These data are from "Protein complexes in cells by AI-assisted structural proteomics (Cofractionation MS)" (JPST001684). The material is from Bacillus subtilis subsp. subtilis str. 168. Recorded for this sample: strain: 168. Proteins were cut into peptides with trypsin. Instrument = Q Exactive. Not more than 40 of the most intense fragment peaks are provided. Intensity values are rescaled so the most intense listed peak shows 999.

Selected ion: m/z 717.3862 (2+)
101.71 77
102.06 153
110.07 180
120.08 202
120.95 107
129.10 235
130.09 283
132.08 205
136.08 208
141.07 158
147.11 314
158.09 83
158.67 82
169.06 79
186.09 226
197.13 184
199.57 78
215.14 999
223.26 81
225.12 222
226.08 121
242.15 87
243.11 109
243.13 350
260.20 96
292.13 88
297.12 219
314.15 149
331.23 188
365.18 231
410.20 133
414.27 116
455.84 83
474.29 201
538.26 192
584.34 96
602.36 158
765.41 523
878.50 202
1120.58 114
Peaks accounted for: 147.11 -> y1 | 260.20 -> y2 | 331.23 -> y3 | 474.29 -> y4 | 602.36 -> y5 | 765.41 -> y6 | 878.50 -> y7 | 1120.58 -> y9 | 243.13 -> b2 | 129.10 -> y1-H2O | 130.09 -> y1-NH3 | 584.34 -> y5-H2O | 225.12 -> b2-H2O | 410.20 -> b4-H2O | 538.26 -> b5-H2O | 102.06 -> a1 | 215.14 -> a2 | 158.09 -> internal-AN-CO | 186.09 -> internal-AN | 242.15 -> internal-QI | 243.11 -> internal-NQ | 292.13 -> internal-YQ | 314.15 -> internal-ANQ | 136.08 -> imm. Y
Interpretation: ELANQIYQE[Methyl]ALK
Posterior probability: 0.90
Error: +1.2 ppm
Explained intensity: 71%
Bonds covered: 9 of 11
Organism: Bacillus subtilis
Neutral mass: 1432.758 Da
Order taken from the database: E1-L2, N4-Q5